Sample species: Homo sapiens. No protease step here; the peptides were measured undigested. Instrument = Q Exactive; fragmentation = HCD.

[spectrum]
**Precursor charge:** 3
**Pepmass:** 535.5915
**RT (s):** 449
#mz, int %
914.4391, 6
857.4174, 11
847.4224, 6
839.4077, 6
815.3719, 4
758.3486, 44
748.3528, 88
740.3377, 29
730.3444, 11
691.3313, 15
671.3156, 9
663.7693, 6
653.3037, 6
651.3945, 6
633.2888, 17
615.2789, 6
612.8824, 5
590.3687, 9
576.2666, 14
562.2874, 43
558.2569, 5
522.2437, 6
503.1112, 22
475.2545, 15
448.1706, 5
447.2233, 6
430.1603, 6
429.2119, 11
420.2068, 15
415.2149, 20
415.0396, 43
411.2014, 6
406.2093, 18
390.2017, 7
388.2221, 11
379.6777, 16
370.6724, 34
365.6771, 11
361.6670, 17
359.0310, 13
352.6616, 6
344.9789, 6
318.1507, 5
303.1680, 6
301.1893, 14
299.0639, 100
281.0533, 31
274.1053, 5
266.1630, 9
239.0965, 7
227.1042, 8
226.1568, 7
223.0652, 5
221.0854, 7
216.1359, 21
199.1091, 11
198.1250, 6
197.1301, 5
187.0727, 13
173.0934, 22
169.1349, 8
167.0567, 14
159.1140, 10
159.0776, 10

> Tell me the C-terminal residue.
P = proline.

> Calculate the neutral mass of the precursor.
Neutral mass: 1603.753 Da; formula: (m/z − 1.00728) × 3.

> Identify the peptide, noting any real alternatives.
HKSSSSGSVGESSSKGP
How sure: confident, 99%

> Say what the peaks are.
mz,ion
748.3528,y8
758.3486,b8
562.2874,y6
370.6724,b8-H2O++
740.3377,b8-H2O
173.0934,y2
216.1359,int(KS)
379.6777,b8++
475.2545,y5
420.2068,b9-H2O++
691.3313,y7
301.1893,y3
187.0727,int(GE)
365.6771,y8-H2O++
857.4174,b9
388.2221,y4
429.2119,b9++
730.3444,y8-H2O
159.0776,int(GE-CO)
266.1630,b2
671.3156,b7
390.2017,int(KSSS)
303.1680,int(KSS)
914.4391,b10
847.4224,y9
198.1250,int(KS-H2O)
653.3037,b7-H2O
522.2437,b11++
839.4077,b9-H2O
274.1053,int(GES)

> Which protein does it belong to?
Keratin, type I cytoskeletal 10 (KRT10, P13645), residues 566 to 582.

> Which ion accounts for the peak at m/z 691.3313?
m/z 691.3313: y7, the last 7 residues (ESSSKGP), charge 1+.

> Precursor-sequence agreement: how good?
The mass error is +5.5 ppm, as the calculated m/z is 535.5885.

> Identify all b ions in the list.
b2, b7, b8, b9, b10 and b11.